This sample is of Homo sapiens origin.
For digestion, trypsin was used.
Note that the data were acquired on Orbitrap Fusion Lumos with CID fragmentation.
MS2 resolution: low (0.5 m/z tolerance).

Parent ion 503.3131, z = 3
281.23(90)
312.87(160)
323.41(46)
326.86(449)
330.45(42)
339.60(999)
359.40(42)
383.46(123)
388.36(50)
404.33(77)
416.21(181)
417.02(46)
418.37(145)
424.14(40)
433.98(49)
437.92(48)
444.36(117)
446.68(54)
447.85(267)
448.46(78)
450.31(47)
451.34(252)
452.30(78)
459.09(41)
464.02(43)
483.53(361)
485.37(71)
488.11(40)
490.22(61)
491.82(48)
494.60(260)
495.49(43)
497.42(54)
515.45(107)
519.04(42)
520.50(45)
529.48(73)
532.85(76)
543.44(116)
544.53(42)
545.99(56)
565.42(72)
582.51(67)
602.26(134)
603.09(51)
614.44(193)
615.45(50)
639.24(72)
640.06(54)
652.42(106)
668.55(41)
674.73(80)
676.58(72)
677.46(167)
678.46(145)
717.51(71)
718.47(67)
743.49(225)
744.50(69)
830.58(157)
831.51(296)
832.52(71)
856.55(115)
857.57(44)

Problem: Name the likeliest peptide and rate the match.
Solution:
1. (tmtpro)-LPHLEAVVIGR	99%

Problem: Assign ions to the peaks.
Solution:
b3^2: 326.86
b4^2: 383.46
b1: 418.37
y4: 444.36
b5^2: 447.85
b6^2: 483.53
b2: 515.45
b7^2: 532.85
y5: 543.44
y5 13C: 544.53
y10^2: 545.99
b8^2: 582.51
y6: 614.44
y6 13C: 615.45
b3: 652.42
y7: 743.49
y7 13C: 744.50
y8: 856.55
y8 13C: 857.57

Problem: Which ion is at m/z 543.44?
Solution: The peak at m/z 543.44 comes from y5, that is, the last 5 residues (VVIGR), charge 1+.

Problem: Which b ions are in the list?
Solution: b1, b2, b3, b4, b5, b6, b7 and b8.